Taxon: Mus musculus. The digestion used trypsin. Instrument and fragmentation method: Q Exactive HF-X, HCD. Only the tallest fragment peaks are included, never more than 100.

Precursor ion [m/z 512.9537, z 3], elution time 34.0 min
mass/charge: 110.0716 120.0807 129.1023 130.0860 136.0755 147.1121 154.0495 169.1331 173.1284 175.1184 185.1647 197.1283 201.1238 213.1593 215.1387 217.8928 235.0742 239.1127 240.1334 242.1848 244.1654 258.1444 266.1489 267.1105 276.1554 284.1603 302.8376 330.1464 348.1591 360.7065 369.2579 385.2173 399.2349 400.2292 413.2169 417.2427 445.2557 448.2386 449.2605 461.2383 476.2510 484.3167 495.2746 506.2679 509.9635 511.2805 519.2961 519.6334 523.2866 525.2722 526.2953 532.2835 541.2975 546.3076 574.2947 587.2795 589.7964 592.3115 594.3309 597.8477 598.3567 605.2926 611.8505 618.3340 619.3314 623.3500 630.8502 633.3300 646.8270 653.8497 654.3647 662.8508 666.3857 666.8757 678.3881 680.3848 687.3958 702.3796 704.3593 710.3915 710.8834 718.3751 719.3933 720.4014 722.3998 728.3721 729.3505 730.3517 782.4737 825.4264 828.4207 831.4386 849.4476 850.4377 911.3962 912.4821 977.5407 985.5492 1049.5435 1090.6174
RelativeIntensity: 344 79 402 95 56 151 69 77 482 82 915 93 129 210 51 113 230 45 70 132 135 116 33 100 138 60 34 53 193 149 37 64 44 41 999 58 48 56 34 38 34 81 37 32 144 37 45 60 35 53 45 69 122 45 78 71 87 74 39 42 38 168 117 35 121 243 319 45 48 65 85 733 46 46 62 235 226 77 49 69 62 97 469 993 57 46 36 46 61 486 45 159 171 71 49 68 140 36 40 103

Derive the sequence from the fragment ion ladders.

The precursor ion at m/z 512.9537 carries charge 3+, so its neutral mass is 1535.839 Da.

y-ion ladder, read starting at the C-terminus, from H2O plus a proton (19.018):
y1 147.1121: +128.0943 = K
y2 276.1554: +129.0433 = E
y3 413.2169: +137.0615 = H
y4 526.2953: +113.0784 = L/I
y5 623.3500: +97.0547 = P
y6 720.4014: +97.0514 = P
y7 849.4476: +129.0462 = E
y8 977.5407: +128.0931 = K
y9 1090.6174: +113.0767 = L/I
The gap from the last y ion to the whole peptide (MH+) is 446.23, which corresponds to unidentified residues

That gives [gap 446.23]LKEPPLHEK; these steps do not settle the rest. Leu and Ile weigh the same, so both are written L.

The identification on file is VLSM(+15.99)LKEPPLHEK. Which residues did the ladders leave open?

Gap 446.23 -> VLSM(+15.99) (446.220)
Calculated mass 1535.838 Da; observed 1535.839 Da.

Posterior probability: 99%
Explained peaks:
m/z 110.0716: H immonium
m/z 129.1023: y1-H2O
m/z 130.0860: y1-NH3
m/z 147.1121: y1
m/z 173.1284: internal LS-CO
m/z 185.1647: a2
m/z 201.1238: internal LS
m/z 213.1593: b2
m/z 235.0742: internal SM(+15.99)
m/z 239.1127: internal HE-CO
m/z 242.1848: internal LK
m/z 258.1444: y2-H2O
m/z 267.1105: internal HE
m/z 276.1554: y2
m/z 330.1464: internal LSM(+15.99)-H2O
m/z 348.1591: internal LSM(+15.99)
m/z 360.7065: y6²⁺
m/z 400.2292: b7-H2O²⁺
m/z 413.2169: y3
m/z 445.2557: internal PPLH
m/z 476.2510: internal SM(+15.99)LK
m/z 526.2953: y4
m/z 574.2947: internal PPLHE
m/z 619.3314: y10²⁺
m/z 623.3500: y5
m/z 630.8502: y11-CH4SO²⁺
m/z 653.8497: y11-H2O²⁺
m/z 662.8508: y11²⁺
m/z 687.3958: y12-CH4SO²⁺
m/z 702.3796: y6-H2O
m/z 710.3915: y12-H2O²⁺
m/z 710.8834: y12-NH3²⁺
m/z 719.3933: y12²⁺
m/z 720.4014: y6
m/z 831.4386: y7-H2O
m/z 849.4476: y7
m/z 977.5407: y8
m/z 1090.6174: y9